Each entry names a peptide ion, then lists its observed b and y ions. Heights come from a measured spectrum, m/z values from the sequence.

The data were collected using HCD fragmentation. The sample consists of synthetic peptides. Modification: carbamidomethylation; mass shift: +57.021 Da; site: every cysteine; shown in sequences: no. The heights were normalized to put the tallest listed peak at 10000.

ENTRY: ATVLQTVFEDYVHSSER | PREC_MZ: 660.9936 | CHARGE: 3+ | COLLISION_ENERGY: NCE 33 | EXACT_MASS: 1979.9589
173.092[4231] b2
175.119[1923] y1
272.160[3462] b3
304.162[385] y2
308.146[1154] y5^2
357.680[385] y6^2
385.245[1923] b4
391.194[1731] y3
439.212[961] y7^2
478.226[5962] y4
496.725[1731] y8^2
513.303[192] b5
561.247[1923] y9^2
614.351[192] b6
615.284[10000] y5
634.781[8652] y10^2
684.315[3845] y11^2
714.353[4038] y6
734.839[6152] y12^2
798.868[2115] y13^2
855.410[2115] y14^2
877.416[3655] y7
904.944[385] y15^2
992.443[4424] y8
1121.486[4424] y9
1268.554[6729] y10
1367.623[1923] y11
1468.670[1538] y12
END

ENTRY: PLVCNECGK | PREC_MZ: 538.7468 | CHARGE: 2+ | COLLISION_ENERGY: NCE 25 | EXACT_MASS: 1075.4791
147.113[300] y1
204.134[600] y2
211.144[6099] b2
310.213[1600] b3
364.165[900] y3
384.144[100] y6^2
433.678[600] y7^2
470.243[300] b4
490.220[500] y8^2
584.286[100] b5
607.250[1000] y5
713.329[400] b6
767.281[5098] y6
866.349[10000] y7
873.359[300] b7
979.434[2400] y8
END

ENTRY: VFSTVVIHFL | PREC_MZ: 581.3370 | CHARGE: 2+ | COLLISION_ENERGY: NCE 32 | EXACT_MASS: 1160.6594
132.102[300] y1
247.144[5298] b2
279.170[1200] y2
334.176[900] b3
416.229[10000] y3
435.224[400] b4
529.313[3000] y4
534.292[300] b5
628.382[3401] y5
727.450[1700] y6
828.498[1600] y7
915.530[6401] y8
1062.598[1300] y9
END

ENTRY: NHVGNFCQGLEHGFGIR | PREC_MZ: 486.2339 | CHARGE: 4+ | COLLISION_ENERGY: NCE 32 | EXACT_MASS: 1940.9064
175.119[1647] y1
252.109[3999] b2
288.203[235] y2
335.159[1530] b6^2
343.690[4707] y6^2
345.224[1294] y3
351.178[2825] b3
408.199[2118] b4
415.174[235] b7^2
425.208[353] y11^3
464.754[706] y8^2
492.293[1530] y4
493.264[6587] y9^2
522.242[7061] b5
549.314[10000] y5
557.294[1530] y10^2
637.309[1412] y11^2
669.310[4587] b6
686.373[4236] y6
815.416[2118] y7
829.341[353] b7
928.500[353] y8
985.521[1177] y9
END

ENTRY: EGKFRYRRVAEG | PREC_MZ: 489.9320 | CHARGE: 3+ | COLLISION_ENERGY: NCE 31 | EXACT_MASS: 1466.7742
187.071[10000] b2
205.082[769] y2
344.198[1539] y6^2
425.730[3845] y7^2
469.254[3077] b7^2
531.289[3077] y5
547.304[3077] b8^2
577.315[4615] y9^2
632.357[1539] b10^2
641.362[3077] y10^2
669.873[6155] y11^2
END

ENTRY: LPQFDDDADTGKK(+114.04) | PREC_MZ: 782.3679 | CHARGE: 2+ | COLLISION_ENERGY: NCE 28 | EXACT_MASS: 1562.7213
211.144[700] b2
261.156[1600] y1
339.203[600] b3
389.251[500] y2
446.272[900] y3
486.271[400] b4
547.320[1700] y4
601.298[500] b5
662.347[700] y5
677.299[500] y11^2
716.325[300] b6
725.826[10000] y12^2
733.384[1100] y6
831.352[500] b7
848.411[800] y7
902.389[200] b8
963.438[1000] y8
1017.416[900] b9
1078.465[1801] y9
1118.464[200] b10
1175.485[100] b11
1225.533[2500] y10
1303.580[500] b12
1353.592[1000] y11
1450.645[100] y12
END

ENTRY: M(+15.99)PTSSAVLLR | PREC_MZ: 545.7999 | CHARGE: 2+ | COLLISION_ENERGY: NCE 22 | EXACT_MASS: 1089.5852
175.119[2222] y1
245.095[10000] b2
288.203[2222] y2
346.143[2222] b3
401.287[5557] y3
472.282[3333] y9^2
500.355[3333] y4
571.393[3333] y5
658.425[4443] y6
745.457[5557] y7
846.504[6665] y8
943.557[2222] y9
END

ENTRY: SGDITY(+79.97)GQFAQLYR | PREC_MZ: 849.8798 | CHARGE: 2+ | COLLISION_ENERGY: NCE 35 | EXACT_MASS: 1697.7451
145.061[1200] b2
175.119[3501] y1
260.088[9302] b3
338.182[2400] y2
373.172[400] b4
451.266[1801] y3
474.219[300] b5
579.325[2400] y4
650.362[3601] y5
797.430[4700] y6
925.489[1700] y7
982.510[10000] y8
1225.540[4199] y9
1326.588[5698] y10
END

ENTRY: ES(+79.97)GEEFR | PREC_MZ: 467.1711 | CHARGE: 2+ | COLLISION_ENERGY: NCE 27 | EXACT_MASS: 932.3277
175.119[5098] y1
290.640[100] y4^2
297.048[400] b2
322.187[10000] y2
451.230[9902] y3
580.273[1700] y4
637.294[2400] y5
804.292[400] y6
END

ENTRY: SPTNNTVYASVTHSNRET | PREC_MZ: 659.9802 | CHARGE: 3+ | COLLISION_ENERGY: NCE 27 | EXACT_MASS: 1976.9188
120.066[2308] y1
185.092[6153] b2
286.140[1538] b3
372.175[3847] y6^2
400.183[1538] b4
422.699[3847] y7^2
472.233[1538] y8^2
514.226[1538] b5
515.749[3847] y9^2
519.252[1538] y4
551.268[2308] y10^2
606.284[6153] y5
615.273[1538] b6
632.799[10000] y11^2
682.334[6926] y12^2
714.342[1538] b7
732.857[6153] y13^2
743.343[6153] y6
789.879[5384] y14^2
844.391[6926] y7
846.900[7694] y15^2
897.424[8463] y16^2
943.459[1538] y8
1030.491[5384] y9
1101.528[2308] y10
1264.592[2308] y11
END